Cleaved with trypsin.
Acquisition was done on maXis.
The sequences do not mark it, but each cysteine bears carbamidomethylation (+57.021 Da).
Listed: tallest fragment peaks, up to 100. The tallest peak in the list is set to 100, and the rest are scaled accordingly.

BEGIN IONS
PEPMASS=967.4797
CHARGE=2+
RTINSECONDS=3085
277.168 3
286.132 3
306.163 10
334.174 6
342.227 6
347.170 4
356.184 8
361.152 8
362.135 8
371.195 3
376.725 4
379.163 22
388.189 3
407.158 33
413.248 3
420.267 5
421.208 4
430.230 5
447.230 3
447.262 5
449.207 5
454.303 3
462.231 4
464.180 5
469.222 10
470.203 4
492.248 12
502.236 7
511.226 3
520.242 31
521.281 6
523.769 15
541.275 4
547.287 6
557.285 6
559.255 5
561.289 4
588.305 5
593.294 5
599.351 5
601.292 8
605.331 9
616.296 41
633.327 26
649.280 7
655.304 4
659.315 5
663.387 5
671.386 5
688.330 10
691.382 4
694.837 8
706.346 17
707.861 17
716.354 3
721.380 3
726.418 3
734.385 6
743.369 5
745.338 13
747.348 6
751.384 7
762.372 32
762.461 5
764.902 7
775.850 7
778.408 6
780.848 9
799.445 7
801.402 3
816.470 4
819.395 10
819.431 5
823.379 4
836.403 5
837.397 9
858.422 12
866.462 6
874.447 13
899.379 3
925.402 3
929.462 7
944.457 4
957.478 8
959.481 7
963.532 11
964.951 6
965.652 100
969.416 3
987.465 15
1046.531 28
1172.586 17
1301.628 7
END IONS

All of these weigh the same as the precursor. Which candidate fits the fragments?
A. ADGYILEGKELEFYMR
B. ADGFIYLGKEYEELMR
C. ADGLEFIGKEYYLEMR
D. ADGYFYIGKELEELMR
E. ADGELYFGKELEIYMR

The answer is ADGYILEGKELEFYMR, option A. Matches among the b and y ions: 15 for A, 3 for B, 2 for C, 3 for D and 4 for E.

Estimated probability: 0.99
Peak assignments: y2 (306.16); a4 (379.16); b4 (407.16); internal-GYIL (447.26); internal-DGYI (449.21); y3 (469.22); a5 (492.25); b5-H2O (502.24); b5 (520.24); a6 (605.33); y4 (616.30); b6 (633.33); y11^2 (707.86); y5 (745.34); b7 (762.37); b8 (819.40); y6 (858.42); y14^2 (874.45); y7 (987.47); y9 (1172.59); y10 (1301.63)